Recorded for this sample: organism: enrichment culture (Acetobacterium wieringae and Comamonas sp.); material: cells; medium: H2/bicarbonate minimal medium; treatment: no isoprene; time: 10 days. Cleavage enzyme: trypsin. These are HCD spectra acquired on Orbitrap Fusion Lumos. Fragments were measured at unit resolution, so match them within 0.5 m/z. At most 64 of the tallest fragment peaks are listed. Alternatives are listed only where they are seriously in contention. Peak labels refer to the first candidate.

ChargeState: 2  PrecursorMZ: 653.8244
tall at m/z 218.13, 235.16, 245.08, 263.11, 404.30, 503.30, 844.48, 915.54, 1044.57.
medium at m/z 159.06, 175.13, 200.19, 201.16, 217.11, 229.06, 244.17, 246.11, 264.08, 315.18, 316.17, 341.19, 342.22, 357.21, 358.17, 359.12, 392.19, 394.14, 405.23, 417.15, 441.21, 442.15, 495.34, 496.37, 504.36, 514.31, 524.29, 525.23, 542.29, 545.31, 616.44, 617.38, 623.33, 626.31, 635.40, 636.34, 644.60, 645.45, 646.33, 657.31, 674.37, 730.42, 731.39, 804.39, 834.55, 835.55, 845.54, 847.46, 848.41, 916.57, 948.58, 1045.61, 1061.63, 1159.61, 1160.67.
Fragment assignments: 159.06 is immonium W | 200.19 is y_2-H2O | 201.16 is y_2-NH3 | 218.13 is y_2 | 235.16 is a_2 | 245.08 is b_2-H2O | 263.11 is b_2 | 392.19 is b_3 | 404.30 is y_3 | 405.23 is y_3 isotope | 503.30 is y_4 | 504.36 is y_4 isotope | 616.44 is y_5 | 674.37 is b_6-NH3 | 730.42 is y_6 | 731.39 is y_6 isotope | 804.39 is b_7 | 844.48 is y_7 | 845.54 is y_7 isotope | 915.54 is y_8 | 916.57 is y_8 isotope | 1044.57 is y_9 | 1045.61 is y_9 isotope | 1159.61 is y_10 | 1160.67 is y_10 isotope
ID: FDEANNIVWAK - 99%
Modifications: none
Elemental formula: C60H87N15O18
Monoisotopic mass: 1305.6354 Da
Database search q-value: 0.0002
Precursor neutral mass: 1305.634 Da
Residues whose order the peaks leave open: A10-K11